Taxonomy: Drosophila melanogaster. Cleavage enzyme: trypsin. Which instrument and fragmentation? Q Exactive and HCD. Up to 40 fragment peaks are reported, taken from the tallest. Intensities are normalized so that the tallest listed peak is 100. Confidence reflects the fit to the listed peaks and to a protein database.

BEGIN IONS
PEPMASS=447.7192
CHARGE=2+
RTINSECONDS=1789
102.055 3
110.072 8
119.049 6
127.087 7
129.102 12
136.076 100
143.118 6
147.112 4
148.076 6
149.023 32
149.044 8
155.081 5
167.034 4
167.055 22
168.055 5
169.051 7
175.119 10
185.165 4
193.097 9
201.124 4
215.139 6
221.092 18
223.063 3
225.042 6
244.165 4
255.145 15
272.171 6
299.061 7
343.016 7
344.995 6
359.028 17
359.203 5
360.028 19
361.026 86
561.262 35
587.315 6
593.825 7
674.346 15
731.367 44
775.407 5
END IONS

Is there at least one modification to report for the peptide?
No, none.

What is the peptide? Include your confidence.
YGLDSSPR [confident, 99%]

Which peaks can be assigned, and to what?
136.076 imm(Y), 175.119 y1, 193.097 a2, 221.092 b2, 255.145 y2-NH3, 272.171 y2, 359.203 y3, 561.262 y5, 674.346 y6, 731.367 y7

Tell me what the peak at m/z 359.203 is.
m/z 359.203 is labelled y3, which refers to the last 3 residues (SPR), charge 1+.

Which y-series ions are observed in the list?
y1, y2, y3, y5, y6 and y7.

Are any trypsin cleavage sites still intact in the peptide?
No.